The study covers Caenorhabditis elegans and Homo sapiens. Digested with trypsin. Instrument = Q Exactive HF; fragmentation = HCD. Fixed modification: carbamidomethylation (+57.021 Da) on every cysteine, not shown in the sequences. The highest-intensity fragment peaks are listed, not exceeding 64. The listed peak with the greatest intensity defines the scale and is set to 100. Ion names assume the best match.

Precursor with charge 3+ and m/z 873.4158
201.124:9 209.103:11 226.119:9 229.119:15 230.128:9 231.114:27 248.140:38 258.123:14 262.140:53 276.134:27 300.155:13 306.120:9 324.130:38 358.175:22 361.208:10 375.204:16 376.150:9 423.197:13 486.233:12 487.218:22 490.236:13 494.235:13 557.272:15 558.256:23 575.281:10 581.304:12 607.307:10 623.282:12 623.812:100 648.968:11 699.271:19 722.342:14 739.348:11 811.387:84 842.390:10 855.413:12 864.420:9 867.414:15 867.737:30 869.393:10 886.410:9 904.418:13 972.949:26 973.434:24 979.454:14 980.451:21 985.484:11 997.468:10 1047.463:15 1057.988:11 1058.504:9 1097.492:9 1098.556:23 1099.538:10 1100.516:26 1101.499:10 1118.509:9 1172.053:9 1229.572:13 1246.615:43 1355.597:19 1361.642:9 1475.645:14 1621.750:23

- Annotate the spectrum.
  262.140 -> y2, 361.208 -> y3, 1246.615 -> y10, 623.812 -> y10^2+, 1361.642 -> y11, 1621.750 -> y13, 811.387 -> y13^2+, 904.418 -> y15^2+, 972.949 -> y16^2+, 1057.988 -> y18^2+, 1172.053 -> y20^2+, 276.134 -> b2, 375.204 -> b3, 575.281 -> b5, 997.468 -> b9, 258.123 -> b2-H2O, 358.175 -> b3-NH3, 486.233 -> b4-H2O, 487.218 -> b4-NH3, 557.272 -> b5-H2O, 558.256 -> b5-NH3, 979.454 -> b9-H2O, 980.451 -> b9-NH3, 490.236 -> b9-H2O^2+, 1355.597 -> b12-NH3, 1047.463 -> b18-NH3^2+, 248.140 -> a2, 867.414 -> prec-H2O^3+, 867.737 -> prec-NH3^3+, 201.124 -> VE-CO internal, 209.103 -> HA internal, 229.119 -> VE internal, 300.155 -> VEA internal, 324.130 -> HAD internal, 376.150 -> DPY internal, 423.197 -> VHAD internal, 739.348 -> PNREQN internal

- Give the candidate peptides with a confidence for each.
  1) QFVEAVHADPYDPNREQNFVDK [high, 99%]

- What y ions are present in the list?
  y2, y3, y10, y11, y13, y15, y16, y18 and y20.

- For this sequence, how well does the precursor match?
  +2.2 ppm, based on a calculated m/z of 873.4139.

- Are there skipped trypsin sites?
  No cut occurred after R15, so the count is 1.